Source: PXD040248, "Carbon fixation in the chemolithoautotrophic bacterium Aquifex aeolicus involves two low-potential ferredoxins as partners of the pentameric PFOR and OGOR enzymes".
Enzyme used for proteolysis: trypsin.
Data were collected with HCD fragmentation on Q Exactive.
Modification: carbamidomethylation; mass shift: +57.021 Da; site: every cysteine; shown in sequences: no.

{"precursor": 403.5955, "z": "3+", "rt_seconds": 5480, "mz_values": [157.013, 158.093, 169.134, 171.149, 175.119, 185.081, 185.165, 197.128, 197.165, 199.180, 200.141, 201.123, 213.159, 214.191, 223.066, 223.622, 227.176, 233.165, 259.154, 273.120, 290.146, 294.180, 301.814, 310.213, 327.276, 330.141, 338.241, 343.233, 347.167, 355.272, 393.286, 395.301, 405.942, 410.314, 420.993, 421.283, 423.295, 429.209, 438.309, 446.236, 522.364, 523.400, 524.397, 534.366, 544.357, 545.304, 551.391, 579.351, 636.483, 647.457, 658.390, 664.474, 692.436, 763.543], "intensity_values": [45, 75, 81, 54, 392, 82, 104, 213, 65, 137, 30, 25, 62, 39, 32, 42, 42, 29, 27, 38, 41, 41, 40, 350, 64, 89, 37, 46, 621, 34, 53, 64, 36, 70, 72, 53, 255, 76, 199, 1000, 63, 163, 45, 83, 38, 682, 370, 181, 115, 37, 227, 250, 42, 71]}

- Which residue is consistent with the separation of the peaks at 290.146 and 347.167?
  The residue matching the gap of 57.021 is glycine (G), residue mass 57.021.

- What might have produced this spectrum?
  KIPVILVVGDR
Certainty: almost certain

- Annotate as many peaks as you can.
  {"175.12": "y1", "290.15": "y2", "347.17": "y3", "446.24": "y4", "223.62": "y4(2+)", "545.30": "y5", "658.39": "y6", "438.31": "b4", "551.39": "b5", "664.47": "b6", "763.54": "b7", "158.09": "y1-17", "273.12": "y2-17", "330.14": "y3-17", "429.21": "y4-17", "421.28": "b4-17", "534.37": "b5-17", "423.30": "b8-17(2+)", "214.19": "a2", "410.31": "a4", "523.40": "a5", "636.48": "a6", "169.13": "int. PV-28", "185.17": "int. VI-28", "197.13": "int. PV", "199.18": "int. IL-28", "213.16": "int. VI", "227.18": "int. IL", "310.21": "int. IPV", "522.36": "int. PVILV"}

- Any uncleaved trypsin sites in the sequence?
  1; cleavage was missed after K1.